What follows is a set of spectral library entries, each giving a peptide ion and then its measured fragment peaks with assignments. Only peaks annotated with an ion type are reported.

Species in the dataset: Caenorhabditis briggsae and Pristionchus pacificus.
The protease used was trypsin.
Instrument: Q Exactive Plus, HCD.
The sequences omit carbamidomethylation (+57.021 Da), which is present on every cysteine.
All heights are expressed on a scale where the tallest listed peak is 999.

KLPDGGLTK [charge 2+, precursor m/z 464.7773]
- 70.07,48 Imm-P
- 74.06,58 Imm-T
- 84.08,309 Imm-K-17
- 86.10,266 Imm-L/I
- 88.04,14 Imm-D
- 101.11,61 a1
- 129.10,999 y1-18
- 130.09,36 y1-17
- 147.11,73 y1
- 201.12,23 y4-17(2+)
- 224.18,49 b2-18
- 225.16,37 b2-17
- 242.19,124 b2
- 248.16,18 y2
- 344.19,132 y7(2+)
- 400.73,13 y8(2+)
- 440.21,31 int(PDGGL)
- 456.26,31 p-17(2+)
- 475.29,69 y5
- 541.26,14 int(PDGGLT)
- 590.32,24 y6
- 669.36,25 y7-18
- 687.37,530 y7
- 800.45,72 y8
Reliability: almost certain

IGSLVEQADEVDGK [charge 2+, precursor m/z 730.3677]
- 129.10,81 y1-18
- 147.11,69 y1
- 171.11,182 b2
- 173.13,97 int(SL-28)
- 185.17,52 int(LV-28)
- 186.12,44 y2-18
- 201.12,123 int(SL)
- 204.13,254 y2
- 213.16,54 int(LV)
- 229.12,45 int(VE)
- 240.13,283 b3-18
- 258.14,553 b3
- 300.19,47 int(SLV)
- 319.16,253 y3
- 343.23,228 a4
- 353.22,190 b4-18
- 357.21,345 int(GSLV)
- 371.23,221 b4
- 418.23,107 y4
- 442.30,170 a5
- 452.28,76 b5-18
- 470.30,135 b5
- 545.26,51 y10(2+)
- 547.27,84 y5
- 581.32,38 b6-18
- 636.31,49 y12-18(2+)
- 662.30,166 y6
- 721.36,106 p-18(2+)
- 733.34,308 y7
- 844.37,114 y8-17
- 861.39,325 y8
- 972.42,145 y9-18
- 990.44,999 y9
- 1089.50,598 y10
- 1289.63,65 y12
- 1346.65,144 y13
Reliability: almost certain

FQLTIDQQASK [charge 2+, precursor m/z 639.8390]
- 101.07,95 Imm-Q
- 120.08,999 Imm-F
- 129.10,138 y1-18
- 147.11,88 y1
- 187.14,412 int(LT-28)
- 197.13,35 int(LT-18)
- 214.16,35 int(QL-28)
- 215.14,171 int(LT)
- 234.14,60 y2
- 242.15,47 int(QL)
- 248.14,47 a2
- 259.11,222 b2-17
- 276.13,887 b2
- 305.18,36 y3
- 389.22,90 b3
- 433.24,33 y4
- 557.30,92 y10-18(2+)
- 557.80,54 y10-17(2+)
- 561.30,61 y5
- 630.83,47 p-18(2+)
- 631.32,54 p-17(2+)
- 676.33,232 y6
- 789.41,180 y7
- 890.46,420 y8
- 986.52,33 y9-17
- 1003.54,664 y9
Reliability: almost certain

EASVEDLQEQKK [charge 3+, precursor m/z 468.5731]
- 101.07,46 Imm-Q
- 102.06,130 a1
- 129.10,176 y1-18
- 130.09,68 y1-17
- 147.11,188 y1
- 159.11,653 int(SV-28)
- 173.09,166 a2
- 183.08,245 b2-18
- 187.11,226 int(SV)
- 201.09,54 b2
- 201.12,174 int(VE-28)
- 229.12,99 int(VE)
- 245.08,53 int(ED)
- 258.11,40 int(QE)
- 270.11,74 b3-18
- 275.21,49 y2
- 369.18,47 b4-18
- 387.23,170 y6(2+)
- 403.27,42 y3
- 444.74,249 y7(2+)
- 500.26,519 y8-18(2+)
- 509.26,999 y8(2+)
- 532.31,106 y4
- 558.80,341 y9(2+)
- 593.31,39 y10-18(2+)
- 602.32,428 y10(2+)
- 637.83,52 y11(2+)
- 643.35,55 y5-17
- 660.37,110 y5
- 773.46,71 y6
- 888.48,115 y7
- 1017.52,141 y8
Reliability: almost certain

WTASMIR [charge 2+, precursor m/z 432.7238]
- 60.05,56 Imm-S
- 74.06,44 Imm-T
- 86.10,959 Imm-L/I
- 159.09,999 Imm-W
- 175.12,191 y1
- 260.14,107 a2
- 270.12,47 b2-18
- 288.13,89 b2
- 288.20,59 y2
- 419.24,41 y3
- 424.21,203 p-17(2+)
- 506.28,199 y4
- 577.31,556 y5
- 678.36,451 y6
Reliability: almost certain